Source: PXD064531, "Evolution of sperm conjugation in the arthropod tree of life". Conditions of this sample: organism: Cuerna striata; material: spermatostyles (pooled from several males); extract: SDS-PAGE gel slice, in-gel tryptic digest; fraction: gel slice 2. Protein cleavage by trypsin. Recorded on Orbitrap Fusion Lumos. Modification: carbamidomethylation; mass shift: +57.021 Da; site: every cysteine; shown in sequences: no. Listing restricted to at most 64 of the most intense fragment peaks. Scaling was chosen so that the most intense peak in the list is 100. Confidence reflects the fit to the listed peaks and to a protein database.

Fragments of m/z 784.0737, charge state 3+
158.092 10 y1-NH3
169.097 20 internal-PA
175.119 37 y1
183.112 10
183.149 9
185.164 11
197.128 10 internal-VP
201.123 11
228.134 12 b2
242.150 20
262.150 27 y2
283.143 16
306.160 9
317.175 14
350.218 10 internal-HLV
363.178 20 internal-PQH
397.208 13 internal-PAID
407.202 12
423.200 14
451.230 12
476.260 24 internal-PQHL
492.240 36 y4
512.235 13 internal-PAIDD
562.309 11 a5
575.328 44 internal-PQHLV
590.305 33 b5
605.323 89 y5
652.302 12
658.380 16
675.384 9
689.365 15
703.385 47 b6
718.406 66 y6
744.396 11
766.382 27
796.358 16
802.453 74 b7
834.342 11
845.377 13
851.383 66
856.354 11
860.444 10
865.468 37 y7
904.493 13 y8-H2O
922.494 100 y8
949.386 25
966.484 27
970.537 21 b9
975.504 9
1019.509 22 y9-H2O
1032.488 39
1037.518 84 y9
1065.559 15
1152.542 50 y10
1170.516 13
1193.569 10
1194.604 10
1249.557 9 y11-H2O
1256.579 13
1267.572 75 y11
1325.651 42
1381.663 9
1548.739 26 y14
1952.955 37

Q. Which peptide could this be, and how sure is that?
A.
#1 INPQHLVPAIDDN(deam)GFILTESR (0.99)

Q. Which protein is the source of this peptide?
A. Uncharacterized protein (g.5341, A0A1B6EXA4, Cuerna arida), residues 48 to 68.